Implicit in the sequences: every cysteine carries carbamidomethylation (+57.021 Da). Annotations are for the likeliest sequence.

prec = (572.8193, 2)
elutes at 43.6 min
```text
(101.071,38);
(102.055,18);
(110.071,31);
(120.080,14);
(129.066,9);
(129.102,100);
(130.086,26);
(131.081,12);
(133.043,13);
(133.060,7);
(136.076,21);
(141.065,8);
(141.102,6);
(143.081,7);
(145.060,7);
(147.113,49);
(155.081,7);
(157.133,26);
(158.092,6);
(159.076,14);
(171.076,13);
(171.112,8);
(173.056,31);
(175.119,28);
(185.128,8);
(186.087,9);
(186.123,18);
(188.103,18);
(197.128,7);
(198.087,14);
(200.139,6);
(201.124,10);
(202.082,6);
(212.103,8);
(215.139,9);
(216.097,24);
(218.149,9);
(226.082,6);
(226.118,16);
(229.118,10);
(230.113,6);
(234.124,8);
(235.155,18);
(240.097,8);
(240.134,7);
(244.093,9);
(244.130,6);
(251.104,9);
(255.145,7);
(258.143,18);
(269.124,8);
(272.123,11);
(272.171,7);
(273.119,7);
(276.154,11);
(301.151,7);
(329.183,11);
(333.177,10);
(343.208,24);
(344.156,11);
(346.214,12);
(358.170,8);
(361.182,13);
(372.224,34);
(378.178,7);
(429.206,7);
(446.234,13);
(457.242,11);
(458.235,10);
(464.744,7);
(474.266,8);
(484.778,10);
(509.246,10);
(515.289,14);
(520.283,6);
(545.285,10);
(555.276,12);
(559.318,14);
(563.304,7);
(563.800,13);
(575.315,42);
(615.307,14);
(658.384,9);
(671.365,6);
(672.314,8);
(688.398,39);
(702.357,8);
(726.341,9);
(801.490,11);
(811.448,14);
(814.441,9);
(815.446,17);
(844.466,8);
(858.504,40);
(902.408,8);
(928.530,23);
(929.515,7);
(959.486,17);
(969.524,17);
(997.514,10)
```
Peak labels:
y1 +K	147.113
y2 +A	218.149
y4 +QQ	474.266
y5 +T	575.315
y6 +L	688.398
y8 +GL	858.504
b2 +AS	159.076
b4 +QG	344.156
b5 +L	457.242
b7 +LT	671.365
y1-H2O	129.102
y1-NH3	130.086
y2-H2O	200.139
y2-NH3	201.124
y3-NH3	329.183
y9-H2O++	484.778
b2-H2O	141.065
b3-H2O	269.124
a2	131.081
int(SQG)	273.119
int(TQQ)	358.170
int(TQQA)	429.206
imm. Q	101.071
Proposed sequence: ASQGLLTQQAK
Reliability: secure
Other possibilities: none in contention
Mods: none
Molecular formula: C48H85N15O17
Calculated mass: 1143.6248 Da
Another precursor seems to contribute: GKDWVINGQK [z=2] - b2 186.123, b3 301.151, y4 446.234, y5 559.318, y6 658.384, y7 844.466

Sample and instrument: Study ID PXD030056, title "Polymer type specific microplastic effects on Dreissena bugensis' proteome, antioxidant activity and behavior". The sample analysed here came from Dreissena rostriformis bugensis. Recorded for this sample: material: digestive gland. Digested with trypsin. Acquisition instrument: Q Exactive HF-X.